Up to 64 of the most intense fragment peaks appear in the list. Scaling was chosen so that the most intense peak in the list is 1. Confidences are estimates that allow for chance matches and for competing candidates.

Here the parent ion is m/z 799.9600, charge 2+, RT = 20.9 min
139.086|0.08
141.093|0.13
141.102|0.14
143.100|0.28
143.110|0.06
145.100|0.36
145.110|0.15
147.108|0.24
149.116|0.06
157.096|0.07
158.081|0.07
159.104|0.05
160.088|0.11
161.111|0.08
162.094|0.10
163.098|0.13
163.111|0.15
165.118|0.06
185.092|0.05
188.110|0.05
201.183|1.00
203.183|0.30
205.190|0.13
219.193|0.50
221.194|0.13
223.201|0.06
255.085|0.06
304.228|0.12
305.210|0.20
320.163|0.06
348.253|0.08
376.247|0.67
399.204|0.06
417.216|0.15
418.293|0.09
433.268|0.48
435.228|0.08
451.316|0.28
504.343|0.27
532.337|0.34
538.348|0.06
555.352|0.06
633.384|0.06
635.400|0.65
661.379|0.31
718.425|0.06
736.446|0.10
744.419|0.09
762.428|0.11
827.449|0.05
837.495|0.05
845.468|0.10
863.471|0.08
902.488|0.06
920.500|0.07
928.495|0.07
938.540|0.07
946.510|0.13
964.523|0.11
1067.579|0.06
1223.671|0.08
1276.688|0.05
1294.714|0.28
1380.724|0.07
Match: [iTRAQ8plex]-AGVETTTPSK[iTRAQ8plex], probability 99%
Mods: an iTRAQ 8-plex tag on the N-terminus and an iTRAQ 8-plex tag on K10; Chemical formula: C55[13C]14H119N17[15N]2O23; Error: -5.1 ppm; Share of listed intensity explained: 42%; Backbone bonds with an ion: 9 of 9; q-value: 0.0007; Stretches of unproven order: none
Assigned peaks:
305.210 → tag ion
348.253 → a1+
376.247 → b1+
433.268 → b2+
451.316 → y1+
504.343 → a3+
532.337 → b3+
538.348 → y2+
633.384 → a4+
635.400 → y3+
661.379 → b4+
736.446 → y4+
744.419 → b5-H2O+
762.428 → b5+
837.495 → y5+
845.468 → b6-H2O+
863.471 → b6+
938.540 → y6+
946.510 → b7-H2O+
964.523 → b7+
1067.579 → y7+
1223.671 → y9+

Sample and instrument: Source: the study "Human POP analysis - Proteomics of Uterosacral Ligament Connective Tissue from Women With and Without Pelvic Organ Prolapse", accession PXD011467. Sample species: Homo sapiens. The sample: material: uterosacral ligament connective tissue. enzyme=trypsin. For these measurements the instrument was Q Exactive.